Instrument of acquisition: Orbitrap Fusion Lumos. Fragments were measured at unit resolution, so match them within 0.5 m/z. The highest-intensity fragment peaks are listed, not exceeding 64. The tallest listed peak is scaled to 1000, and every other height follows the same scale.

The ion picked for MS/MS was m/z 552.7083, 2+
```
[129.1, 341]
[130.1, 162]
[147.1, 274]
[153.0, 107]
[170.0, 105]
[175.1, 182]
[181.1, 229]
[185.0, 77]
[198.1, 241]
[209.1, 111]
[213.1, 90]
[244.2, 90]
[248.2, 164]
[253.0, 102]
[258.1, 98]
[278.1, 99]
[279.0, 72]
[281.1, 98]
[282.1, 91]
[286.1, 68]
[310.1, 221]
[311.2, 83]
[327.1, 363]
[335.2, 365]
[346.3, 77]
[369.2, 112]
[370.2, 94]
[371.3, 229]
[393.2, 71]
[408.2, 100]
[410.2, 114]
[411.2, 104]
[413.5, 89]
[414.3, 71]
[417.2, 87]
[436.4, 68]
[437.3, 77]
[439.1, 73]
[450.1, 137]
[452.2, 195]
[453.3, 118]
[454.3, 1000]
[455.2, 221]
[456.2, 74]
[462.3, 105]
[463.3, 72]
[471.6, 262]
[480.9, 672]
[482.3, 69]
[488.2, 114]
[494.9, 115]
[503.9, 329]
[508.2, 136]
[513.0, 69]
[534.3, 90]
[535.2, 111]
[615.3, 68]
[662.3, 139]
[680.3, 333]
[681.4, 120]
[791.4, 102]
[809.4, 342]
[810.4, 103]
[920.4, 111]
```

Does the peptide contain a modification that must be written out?
Yes. To be listed: phosphorylation on S1.

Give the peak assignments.
335.2: y3, 327.1: b3-H3PO4, 809.4: y7, 129.1: y1-H2O, 680.3: y6, 503.9: p-H3PO4^2, 147.1: y1, 198.1: b2-H3PO4, 248.2: y2, 662.3: y6-H2O, 450.1: y4, 681.4: y6 iso1, 920.4: y8-NH3, 810.4: y7 iso1, 791.4: y7-H2O, 278.1: b2-H2O, 534.3: y5-NH3, 456.2: b4-H3PO4

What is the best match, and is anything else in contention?
S[+79.9663]QEETDSTK, probability 99%